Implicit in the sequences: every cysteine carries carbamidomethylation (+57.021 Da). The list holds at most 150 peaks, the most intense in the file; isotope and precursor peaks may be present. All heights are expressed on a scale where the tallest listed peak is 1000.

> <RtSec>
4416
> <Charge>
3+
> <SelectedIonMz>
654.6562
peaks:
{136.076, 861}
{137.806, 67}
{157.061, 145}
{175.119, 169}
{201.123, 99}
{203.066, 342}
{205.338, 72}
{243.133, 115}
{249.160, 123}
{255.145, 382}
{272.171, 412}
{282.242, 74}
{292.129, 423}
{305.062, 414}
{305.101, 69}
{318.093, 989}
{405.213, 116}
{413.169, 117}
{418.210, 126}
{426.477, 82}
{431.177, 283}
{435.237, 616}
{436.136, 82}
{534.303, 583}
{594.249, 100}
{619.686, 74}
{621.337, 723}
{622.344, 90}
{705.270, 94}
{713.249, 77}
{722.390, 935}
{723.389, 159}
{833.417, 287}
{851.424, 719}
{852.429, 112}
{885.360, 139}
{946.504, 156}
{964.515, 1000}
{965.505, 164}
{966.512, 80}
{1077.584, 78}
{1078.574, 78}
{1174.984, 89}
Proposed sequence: SDDLYQYILETSVYPR
Probability correct: 99%
Alternatives: none in contention
Mods: none | Chemical formula: C89H132N20O30 | Bond coverage: 13 of 15 | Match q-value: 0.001 | Residues the ladder does not order: S1-D2, Q6-Y7
Annotation:
964.515  y8
318.093  b3
722.390  y6
136.076  imm Y
621.337  y5
851.424  y7
435.237  y3
534.303  y4
292.129  int(YQ)
272.171  y2
255.145  y2-NH3
203.066  b2
833.417  y7-H2O
431.177  b4
175.119  y1
723.389  y6 M+1
946.504  y8-H2O
885.360  b7
418.210  y3-NH3
413.169  b4-H2O
405.213  int(LYQ)
243.133  int(LE)
852.429  y7 M+1
594.249  b5
705.270  b6-NH3
622.344  y5 M+1
1077.584  y9

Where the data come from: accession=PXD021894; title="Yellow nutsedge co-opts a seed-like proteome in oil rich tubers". Conditions of this sample: organism: Cyperus esculentus var. sativus. Enzyme used for proteolysis: trypsin. Fragmentation was carried out by HCD, with Q Exactive HF as the instrument.